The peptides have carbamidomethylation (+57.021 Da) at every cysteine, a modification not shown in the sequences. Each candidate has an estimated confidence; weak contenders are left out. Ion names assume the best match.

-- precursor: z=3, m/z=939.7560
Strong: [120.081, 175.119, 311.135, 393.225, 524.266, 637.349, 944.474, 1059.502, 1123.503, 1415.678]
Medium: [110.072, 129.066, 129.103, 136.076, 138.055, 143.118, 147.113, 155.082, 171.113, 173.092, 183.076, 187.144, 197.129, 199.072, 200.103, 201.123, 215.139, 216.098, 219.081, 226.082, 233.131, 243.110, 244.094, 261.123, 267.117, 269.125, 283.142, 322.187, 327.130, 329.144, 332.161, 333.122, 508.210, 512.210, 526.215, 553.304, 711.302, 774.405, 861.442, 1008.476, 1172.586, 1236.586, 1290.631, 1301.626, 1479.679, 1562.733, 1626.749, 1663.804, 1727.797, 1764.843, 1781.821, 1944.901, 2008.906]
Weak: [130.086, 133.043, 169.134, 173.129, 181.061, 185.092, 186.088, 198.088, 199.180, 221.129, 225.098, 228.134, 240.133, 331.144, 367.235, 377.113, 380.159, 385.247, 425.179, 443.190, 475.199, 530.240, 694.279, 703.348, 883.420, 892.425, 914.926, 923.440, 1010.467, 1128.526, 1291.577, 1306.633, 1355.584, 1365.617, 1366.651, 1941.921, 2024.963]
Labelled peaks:
- y1 +R, 175.119
- y2 +F, 322.187
- y3 +A, 393.225
- y4 +M, 524.266
- y5 +I, 637.349
- y6 +H, 774.405
- y7 +S, 861.442
- y8 +M[+15.9949], 1008.476
- y9 +D, 1123.503
- y10 +I, 1236.586
- y11 +E, 1365.617
- y12 +N, 1479.679
- y13 +F, 1626.749
- y14 +T, 1727.797
- y15 2+ +T, 914.926
- y16 +L, 1941.921
- b3 +EAQ, 329.144
- b4 +N, 443.190
- y8-CH4SO, 944.474
- y9-CH4SO, 1059.502
- y10-CH4SO, 1172.586
- y11-CH4SO, 1301.626
- y12-CH4SO, 1415.678
- y13-CH4SO, 1562.733
- y15-CH4SO, 1764.843
- y17-CH4SO, 2024.963
- y19-H2O 2+, 1128.526
- b2-H2O, 183.076
- b3-H2O, 311.135
- b4-H2O, 425.179
- b7-H2O, 711.302
- a2, 173.092
- int NAM[+15.9949], 333.122
- Imm-H, 110.072
- Imm-F, 120.081
Peptide: EAQNTNAM[+15.9949]LTTFNEIDM[+15.9949]SHIMAFR (very strong)
Chemical formula: C118H185N33O41S3
Precursor error: -3.8 ppm
Intensity explained: 53%
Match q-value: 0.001
Measured neutral mass: 2816.246 Da

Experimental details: Species listed for the study: Spodoptera frugiperda and Trichoplusia ni. Conditions of this sample: strain: Sf21; material: cells; extract: tryptic peptides, high pH reversed-phase prefractionated; method: MaxQuant Andromeda peak list, HCD FTMS. Protein digestion was performed with trypsin. Multiply charged fragments may be listed at their singly charged m/z, since the data were charge-deconvoluted.